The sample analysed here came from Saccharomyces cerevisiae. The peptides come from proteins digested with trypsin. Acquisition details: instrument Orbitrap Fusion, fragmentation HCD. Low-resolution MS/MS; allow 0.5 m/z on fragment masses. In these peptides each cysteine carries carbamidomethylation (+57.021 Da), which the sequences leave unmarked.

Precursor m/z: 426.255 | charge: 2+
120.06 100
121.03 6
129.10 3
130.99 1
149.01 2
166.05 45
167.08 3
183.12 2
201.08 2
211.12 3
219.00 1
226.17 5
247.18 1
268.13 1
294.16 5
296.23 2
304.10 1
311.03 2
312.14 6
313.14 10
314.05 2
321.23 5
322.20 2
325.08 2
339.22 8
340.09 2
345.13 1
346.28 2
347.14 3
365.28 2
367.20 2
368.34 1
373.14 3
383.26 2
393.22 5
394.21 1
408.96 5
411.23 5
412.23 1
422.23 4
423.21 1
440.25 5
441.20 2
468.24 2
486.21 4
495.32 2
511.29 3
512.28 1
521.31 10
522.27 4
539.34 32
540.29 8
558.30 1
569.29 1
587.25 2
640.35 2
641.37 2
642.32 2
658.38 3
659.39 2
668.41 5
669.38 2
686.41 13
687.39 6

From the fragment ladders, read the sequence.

The precursor appears at m/z 426.255 with charge 2+; its neutral mass is 850.495 Da.

b series, reading in from the N-terminus, initial value a proton (1.007):
b2 226.17: +225.16 = perhaps K/Q + P (order unknown)
b3 339.22: +113.05 = L/I
b4 440.25: +101.03 = T
b5 539.34: +99.09 = V
b6 686.41: +147.07 = F
Spacing between the final b ion and MH+ minus water: 147.08 = F

These steps get as far as [gap 225.16]LTVFF, leaving the gaps open. Any L could be I.

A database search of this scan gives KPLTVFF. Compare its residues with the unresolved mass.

- KP: calculated 225.148, observed 225.16
Calculated mass 850.495 Da; observed 850.495 Da.

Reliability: confident
Labelled peaks: 120.06 is imm(F), 166.05 is y1, 226.17 is b2, 313.14 is y2, 321.23 is b3-H2O, 339.22 is b3, 422.23 is b4-H2O, 440.25 is b4, 495.32 is y4-H2O, 521.31 is b5-H2O, 539.34 is b5, 540.29 is b5 isotope, 658.38 is a6, 668.41 is b6-H2O, 686.41 is b6, 687.39 is b6 isotope